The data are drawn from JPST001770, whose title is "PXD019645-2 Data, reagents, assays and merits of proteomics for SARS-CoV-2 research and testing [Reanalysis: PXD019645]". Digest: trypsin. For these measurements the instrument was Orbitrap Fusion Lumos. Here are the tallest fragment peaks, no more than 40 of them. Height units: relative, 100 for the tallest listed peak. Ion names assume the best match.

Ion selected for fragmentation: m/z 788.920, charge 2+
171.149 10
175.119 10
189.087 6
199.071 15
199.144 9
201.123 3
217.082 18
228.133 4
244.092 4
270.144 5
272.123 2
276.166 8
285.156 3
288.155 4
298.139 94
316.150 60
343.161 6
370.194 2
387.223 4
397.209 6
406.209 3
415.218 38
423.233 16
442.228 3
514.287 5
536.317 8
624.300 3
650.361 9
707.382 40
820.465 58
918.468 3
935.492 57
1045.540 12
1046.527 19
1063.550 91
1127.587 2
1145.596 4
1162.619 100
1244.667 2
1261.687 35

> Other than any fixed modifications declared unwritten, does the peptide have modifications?
Nope.

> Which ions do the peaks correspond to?
171.149: internal VV-CO
175.119: y1+
189.087: a2+
199.071: b2-H2O+
199.144: internal VV
201.123: internal TV
217.082: b2+
228.133: internal VQ
244.092: internal QD
276.166: y2+
285.156: internal LGN
288.155: a3+
298.139: b3-H2O+
316.150: b3+
343.161: internal VQD
387.223: a4+
397.209: b4-H2O+
406.209: y3-NH3+
415.218: b4+
423.233: y3+
442.228: internal VVQD
514.287: b5+
536.317: y4+
650.361: y5+
707.382: y6+
820.465: y7+
918.468: y8-NH3+
935.492: y8+
1045.540: y9-H2O+
1046.527: y9-NH3+
1063.550: y9+
1145.596: y10-NH3+
1162.619: y10+
1244.667: y11-NH3+
1261.687: y11+

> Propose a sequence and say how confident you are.
DTVVVQDLGNIFTR (99%)